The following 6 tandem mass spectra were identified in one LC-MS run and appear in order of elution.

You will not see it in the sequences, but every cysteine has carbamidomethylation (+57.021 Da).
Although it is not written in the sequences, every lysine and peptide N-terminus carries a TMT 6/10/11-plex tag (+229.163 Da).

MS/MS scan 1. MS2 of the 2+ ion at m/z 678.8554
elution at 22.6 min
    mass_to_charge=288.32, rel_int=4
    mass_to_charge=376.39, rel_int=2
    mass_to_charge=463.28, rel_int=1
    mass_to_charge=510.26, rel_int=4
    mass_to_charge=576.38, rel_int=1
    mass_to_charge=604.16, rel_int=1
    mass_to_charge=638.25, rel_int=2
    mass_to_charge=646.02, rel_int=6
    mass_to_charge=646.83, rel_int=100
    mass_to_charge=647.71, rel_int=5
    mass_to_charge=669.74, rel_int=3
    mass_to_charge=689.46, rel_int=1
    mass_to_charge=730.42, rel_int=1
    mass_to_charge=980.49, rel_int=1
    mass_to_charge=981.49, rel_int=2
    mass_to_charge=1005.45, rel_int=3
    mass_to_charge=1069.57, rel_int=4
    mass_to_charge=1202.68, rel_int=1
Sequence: M[Oxidation]AESLYEIR [90%]
Elemental formula: C56[13C]4H98N13[15N]O19S
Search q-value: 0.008
Protein: Transmembrane 9 superfamily member 1 (Tm9sf1, Q9DBU0)
Position in protein: 88-96
Order not fixed by the main ion series: M1-E7, I8-R9
Explained peaks: 1069.57 (b7); 288.32 (y2); 669.74 (precursor-H2O++)

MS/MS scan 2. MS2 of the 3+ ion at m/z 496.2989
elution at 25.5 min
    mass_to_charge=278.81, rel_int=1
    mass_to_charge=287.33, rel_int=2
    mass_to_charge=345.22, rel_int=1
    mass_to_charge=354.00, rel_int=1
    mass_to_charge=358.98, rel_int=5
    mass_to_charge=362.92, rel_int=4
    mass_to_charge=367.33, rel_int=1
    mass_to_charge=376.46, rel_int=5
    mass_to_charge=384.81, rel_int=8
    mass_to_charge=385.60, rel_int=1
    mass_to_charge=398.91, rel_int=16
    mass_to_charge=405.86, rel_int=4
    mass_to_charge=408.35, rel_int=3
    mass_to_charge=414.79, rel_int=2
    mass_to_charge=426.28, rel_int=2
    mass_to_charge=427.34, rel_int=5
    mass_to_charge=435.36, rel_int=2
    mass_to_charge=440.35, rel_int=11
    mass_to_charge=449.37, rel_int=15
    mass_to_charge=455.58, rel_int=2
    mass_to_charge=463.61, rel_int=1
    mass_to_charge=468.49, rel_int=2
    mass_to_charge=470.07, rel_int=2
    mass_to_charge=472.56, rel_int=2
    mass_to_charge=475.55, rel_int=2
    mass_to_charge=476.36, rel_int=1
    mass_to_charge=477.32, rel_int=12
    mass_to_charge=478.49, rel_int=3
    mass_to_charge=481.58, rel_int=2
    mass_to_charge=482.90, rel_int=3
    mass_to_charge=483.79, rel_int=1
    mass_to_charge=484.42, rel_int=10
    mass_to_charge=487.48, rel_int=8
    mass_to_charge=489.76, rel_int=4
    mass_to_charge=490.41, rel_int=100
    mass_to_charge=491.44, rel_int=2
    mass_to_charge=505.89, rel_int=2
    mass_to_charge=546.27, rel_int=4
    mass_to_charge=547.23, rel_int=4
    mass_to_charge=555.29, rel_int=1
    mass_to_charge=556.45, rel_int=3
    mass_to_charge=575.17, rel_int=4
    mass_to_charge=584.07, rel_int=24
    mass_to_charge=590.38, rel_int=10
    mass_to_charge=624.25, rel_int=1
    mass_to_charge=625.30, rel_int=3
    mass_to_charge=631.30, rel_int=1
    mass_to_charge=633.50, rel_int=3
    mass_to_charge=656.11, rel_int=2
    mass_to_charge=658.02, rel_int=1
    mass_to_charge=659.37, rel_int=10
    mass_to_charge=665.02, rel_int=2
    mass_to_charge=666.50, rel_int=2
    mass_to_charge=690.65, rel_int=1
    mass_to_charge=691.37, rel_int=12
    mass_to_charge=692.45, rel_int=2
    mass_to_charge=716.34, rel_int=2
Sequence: GVCIHTLTK [99%]
Elemental formula: C60[13C]8H117N15[15N]2O17S
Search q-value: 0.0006
Protein: F-box-like/WD repeat-containing protein TBL1X (Tbl1x, Q9QXE7)
Position in protein: 445-453
Order not fixed by the main ion series: G1-C3
Explained peaks: 490.41 (precursor-H2O+++); 398.91 (b5++); 449.37 (b6++); 691.37 (y4); 477.32 (y2); 440.35 (b6-H2O++); 659.37 (b4); 590.38 (y3); 546.27 (b3); 556.45 (b8++); 478.49 (y2 13C); 414.79 (y5++); 692.45 (y4 13C)

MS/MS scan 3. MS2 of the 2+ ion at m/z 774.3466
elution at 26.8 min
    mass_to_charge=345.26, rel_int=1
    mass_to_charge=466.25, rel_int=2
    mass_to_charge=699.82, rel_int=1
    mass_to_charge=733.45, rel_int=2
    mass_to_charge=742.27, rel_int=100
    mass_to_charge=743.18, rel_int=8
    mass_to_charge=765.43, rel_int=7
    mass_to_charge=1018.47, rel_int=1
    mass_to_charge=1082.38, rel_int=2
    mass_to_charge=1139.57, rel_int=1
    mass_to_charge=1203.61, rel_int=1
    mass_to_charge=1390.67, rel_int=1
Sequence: DCM[Oxidation]LGMEFSGR [85%]; else something else [15%]
Elemental formula: C60[13C]4H103N16[15N]O21S3
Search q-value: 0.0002
Protein: Fatty acid synthase (Fasn, P19096)
Position in protein: 1589-1599
Order not fixed by the main ion series: C2-E7, F8-R11
Explained peaks: 466.25 (y4); 345.26 (b1)

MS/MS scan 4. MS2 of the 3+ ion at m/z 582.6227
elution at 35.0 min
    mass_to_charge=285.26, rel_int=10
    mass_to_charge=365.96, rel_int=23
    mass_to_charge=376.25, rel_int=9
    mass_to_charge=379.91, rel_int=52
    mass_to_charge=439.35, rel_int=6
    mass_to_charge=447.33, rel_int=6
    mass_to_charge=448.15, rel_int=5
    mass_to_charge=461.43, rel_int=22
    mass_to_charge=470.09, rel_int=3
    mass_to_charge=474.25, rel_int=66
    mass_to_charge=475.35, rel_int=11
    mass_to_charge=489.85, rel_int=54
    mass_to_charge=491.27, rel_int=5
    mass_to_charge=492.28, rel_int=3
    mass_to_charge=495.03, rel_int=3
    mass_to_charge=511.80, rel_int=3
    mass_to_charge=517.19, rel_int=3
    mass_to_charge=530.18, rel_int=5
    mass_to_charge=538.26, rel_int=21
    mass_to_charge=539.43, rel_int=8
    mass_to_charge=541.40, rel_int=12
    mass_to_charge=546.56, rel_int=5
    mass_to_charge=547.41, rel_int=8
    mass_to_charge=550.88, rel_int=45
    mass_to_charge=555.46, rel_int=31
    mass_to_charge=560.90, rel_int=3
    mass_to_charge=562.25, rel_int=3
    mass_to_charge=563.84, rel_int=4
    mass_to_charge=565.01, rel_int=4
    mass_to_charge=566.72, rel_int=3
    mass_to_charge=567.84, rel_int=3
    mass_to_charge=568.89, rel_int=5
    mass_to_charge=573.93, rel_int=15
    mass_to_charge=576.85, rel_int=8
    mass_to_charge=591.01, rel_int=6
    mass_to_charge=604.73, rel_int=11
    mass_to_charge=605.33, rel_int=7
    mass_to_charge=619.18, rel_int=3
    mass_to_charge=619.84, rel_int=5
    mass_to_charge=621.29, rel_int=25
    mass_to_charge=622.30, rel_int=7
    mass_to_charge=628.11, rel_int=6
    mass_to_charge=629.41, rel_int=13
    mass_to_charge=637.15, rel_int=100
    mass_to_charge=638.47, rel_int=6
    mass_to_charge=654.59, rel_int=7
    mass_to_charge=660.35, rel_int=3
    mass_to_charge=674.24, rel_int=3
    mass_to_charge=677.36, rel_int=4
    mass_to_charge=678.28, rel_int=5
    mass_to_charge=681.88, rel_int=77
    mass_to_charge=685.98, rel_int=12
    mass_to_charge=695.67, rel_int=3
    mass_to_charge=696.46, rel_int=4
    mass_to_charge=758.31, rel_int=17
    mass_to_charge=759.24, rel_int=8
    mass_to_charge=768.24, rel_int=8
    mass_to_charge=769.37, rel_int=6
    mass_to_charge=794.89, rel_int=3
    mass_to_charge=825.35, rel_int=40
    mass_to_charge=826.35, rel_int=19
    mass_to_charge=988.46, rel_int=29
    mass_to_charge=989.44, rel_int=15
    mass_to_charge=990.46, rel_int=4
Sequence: EDFHYGMVVTYR [99%]
Elemental formula: C77[13C]4H117N18[15N]O22S
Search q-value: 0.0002
Protein: Complement component receptor 1-like protein (Cr1l, Q64735)
Position in protein: 225-236
Order not fixed by the main ion series: E1-D2, V9-R12
Explained peaks: 637.15 (y10++ or y5); 474.25 (b2); 489.85 (b6++); 379.91 (b4++); 825.35 (y7); 555.46 (b7++); 988.46 (y8); 621.29 (b3); 461.43 (b5++); 538.26 (y4); 826.35 (y7 13C); 758.31 (b4); 989.44 (y8 13C); 604.73 (b8++); 475.35 (b2 13C); 768.24 (y6); 539.43 (y4 13C); 759.24 (b4 13C); 622.30 (b3 13C)

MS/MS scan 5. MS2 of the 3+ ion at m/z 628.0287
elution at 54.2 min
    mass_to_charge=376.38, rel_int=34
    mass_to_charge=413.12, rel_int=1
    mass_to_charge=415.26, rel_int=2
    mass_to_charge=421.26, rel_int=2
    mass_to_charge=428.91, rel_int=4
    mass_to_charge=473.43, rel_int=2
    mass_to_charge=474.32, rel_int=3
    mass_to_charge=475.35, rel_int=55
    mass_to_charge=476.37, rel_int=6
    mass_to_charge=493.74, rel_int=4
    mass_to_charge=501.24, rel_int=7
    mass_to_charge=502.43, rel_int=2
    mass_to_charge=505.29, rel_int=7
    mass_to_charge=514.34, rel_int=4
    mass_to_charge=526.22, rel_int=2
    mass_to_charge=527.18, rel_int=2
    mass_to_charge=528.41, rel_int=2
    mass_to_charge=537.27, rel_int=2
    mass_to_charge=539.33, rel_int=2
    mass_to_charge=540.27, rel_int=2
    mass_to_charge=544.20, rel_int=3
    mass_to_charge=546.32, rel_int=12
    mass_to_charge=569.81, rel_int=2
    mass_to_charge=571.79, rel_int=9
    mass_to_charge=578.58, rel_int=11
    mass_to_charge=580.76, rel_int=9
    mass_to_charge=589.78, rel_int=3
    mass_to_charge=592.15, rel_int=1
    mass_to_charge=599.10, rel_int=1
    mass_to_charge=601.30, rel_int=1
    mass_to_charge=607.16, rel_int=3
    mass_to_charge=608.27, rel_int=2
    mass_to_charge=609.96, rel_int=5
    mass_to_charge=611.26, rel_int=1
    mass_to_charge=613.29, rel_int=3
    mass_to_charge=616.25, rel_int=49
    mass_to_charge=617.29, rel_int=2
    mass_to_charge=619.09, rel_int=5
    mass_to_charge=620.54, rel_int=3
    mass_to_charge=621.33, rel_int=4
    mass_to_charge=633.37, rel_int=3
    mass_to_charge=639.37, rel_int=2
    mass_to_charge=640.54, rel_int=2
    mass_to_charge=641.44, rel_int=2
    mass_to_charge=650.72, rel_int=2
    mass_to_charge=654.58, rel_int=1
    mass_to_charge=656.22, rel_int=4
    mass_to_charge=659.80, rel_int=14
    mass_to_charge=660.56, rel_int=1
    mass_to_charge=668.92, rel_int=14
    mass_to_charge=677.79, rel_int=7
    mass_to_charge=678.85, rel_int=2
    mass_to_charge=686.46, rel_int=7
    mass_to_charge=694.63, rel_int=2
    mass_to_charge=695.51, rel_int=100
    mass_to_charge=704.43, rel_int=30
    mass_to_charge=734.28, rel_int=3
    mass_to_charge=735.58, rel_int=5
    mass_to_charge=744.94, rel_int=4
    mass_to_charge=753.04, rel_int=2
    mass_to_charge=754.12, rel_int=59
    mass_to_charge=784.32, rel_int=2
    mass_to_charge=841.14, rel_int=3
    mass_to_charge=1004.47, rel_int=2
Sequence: NLSPLSYSSASAVK [99%]
Elemental formula: C78[13C]8H142N18[15N]2O26
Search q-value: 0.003
Protein: Carotenoid-cleaving dioxygenase, mitochondrial (Bco2, Q99NF1)
Position in protein: 379-392
Order not fixed by the main ion series: N1-P4, L5-S9
Explained peaks: 695.51 (b12-H2O++); 754.12 (b13++); 475.35 (y2); 616.25 (b10-H2O++); 376.38 (y1); 704.43 (y5); 659.80 (b11-H2O++); 668.92 (b11++); 546.32 (y3); 580.76 (b9-H2O++); 686.46 (y5-H2O); 476.37 (y2 13C); 744.94 (b13-H2O++); 493.74 (b7-H2O++); 621.33 (y10++); 633.37 (y4); 589.78 (b9++); 528.41 (y3-H2O)

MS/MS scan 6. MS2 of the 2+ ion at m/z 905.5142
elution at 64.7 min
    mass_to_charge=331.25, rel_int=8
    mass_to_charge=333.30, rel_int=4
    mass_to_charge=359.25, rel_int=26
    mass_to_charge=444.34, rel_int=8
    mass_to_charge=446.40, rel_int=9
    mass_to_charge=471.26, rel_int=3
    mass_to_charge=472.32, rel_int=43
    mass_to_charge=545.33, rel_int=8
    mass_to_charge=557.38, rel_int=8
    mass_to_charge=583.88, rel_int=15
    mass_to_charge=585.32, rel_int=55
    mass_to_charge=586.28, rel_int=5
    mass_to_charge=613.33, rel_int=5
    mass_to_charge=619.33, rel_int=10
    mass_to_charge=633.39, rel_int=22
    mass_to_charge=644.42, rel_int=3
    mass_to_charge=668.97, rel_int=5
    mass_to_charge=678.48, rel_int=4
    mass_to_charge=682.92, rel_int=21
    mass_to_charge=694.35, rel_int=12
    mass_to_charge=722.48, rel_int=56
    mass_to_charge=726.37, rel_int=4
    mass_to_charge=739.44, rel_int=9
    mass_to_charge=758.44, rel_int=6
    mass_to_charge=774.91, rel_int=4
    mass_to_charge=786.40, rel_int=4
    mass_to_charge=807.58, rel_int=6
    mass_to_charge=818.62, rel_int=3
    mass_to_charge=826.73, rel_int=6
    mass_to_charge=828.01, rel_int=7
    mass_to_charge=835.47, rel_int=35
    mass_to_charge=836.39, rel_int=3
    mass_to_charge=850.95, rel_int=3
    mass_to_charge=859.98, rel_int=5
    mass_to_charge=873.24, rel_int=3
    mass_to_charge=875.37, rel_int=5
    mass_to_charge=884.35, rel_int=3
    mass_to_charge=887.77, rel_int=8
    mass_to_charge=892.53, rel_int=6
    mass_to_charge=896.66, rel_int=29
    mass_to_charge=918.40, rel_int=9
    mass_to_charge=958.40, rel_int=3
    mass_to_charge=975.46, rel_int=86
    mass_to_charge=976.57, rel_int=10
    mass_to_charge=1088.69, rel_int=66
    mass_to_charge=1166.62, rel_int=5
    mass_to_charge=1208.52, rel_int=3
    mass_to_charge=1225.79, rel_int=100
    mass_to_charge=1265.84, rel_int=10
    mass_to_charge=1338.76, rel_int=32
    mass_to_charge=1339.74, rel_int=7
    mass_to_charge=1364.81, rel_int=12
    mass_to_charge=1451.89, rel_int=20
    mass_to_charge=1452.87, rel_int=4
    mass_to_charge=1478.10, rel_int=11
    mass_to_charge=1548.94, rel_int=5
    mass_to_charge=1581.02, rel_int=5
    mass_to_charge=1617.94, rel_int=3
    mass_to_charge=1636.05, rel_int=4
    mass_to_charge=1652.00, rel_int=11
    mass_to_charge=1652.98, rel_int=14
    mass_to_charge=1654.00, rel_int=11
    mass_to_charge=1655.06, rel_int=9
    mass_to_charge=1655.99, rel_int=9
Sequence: ELLHLGCNVVIASR [99%]
Elemental formula: C76[13C]4H137N22[15N]O22S
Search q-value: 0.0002
Protein: Peroxisomal trans-2-enoyl-CoA reductase (Pecr, Q99MZ7)
Position in protein: 37-50
Order not fixed by the main ion series: none
Explained peaks: 1225.79 (y11); 975.46 (y9); 1088.69 (y10); 722.48 (b4); 585.32 (b3); 472.32 (b2); 835.47 (b5); 1338.76 (y12); 896.66 (precursor-H2O++); 359.25 (b1); 633.39 (b9++); 682.92 (b10++); 1451.89 (y13); 583.88 (b8++); 1364.81 (b10); 694.35 (a4); 1478.10 (b11); 976.57 (y9 13C); 1265.84 (b9); 739.44 (b11++); 918.40 (y8); 446.40 (y4); 545.33 (y5); 444.34 (a2); 557.38 (a3); 331.25 (a1); 1339.74 (y12 13C); 892.53 (b6); 807.58 (a5); 758.44 (y7); 1166.62 (b8); 613.33 (y11++); 1548.94 (b12); 586.28 (b3 13C); 1636.05 (b13); 1452.87 (y13 13C); 333.30 (y3); 726.37 (y13++); 644.42 (y6); 1617.94 (b13-H2O); 1208.52 (y11-NH3); 836.39 (b5 13C); 958.40 (y9-NH3)

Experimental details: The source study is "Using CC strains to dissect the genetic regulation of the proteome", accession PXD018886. Species sampled: Mus musculus. Liver proteomes from male and female mice of 58 Collaborative Cross inbred strains were profiled to study genetic and sex regulation of protein abundance and map protein QTLs. Samples were multiplexed in twelve TMT11plex sets with a pooled reference channel, each fractionated before LC-MS/MS. Recorded for this sample: material: liver; strain: Collaborative Cross inbred strains (mixed); mixed: 10 Collaborative Cross mice of both sexes plus pooled reference channel. Proteolytic enzyme: trypsin. Mass spectrometer: Orbitrap Fusion Lumos. Fragmentation method: CID. Low-resolution MS/MS; allow 0.5 m/z on fragment masses.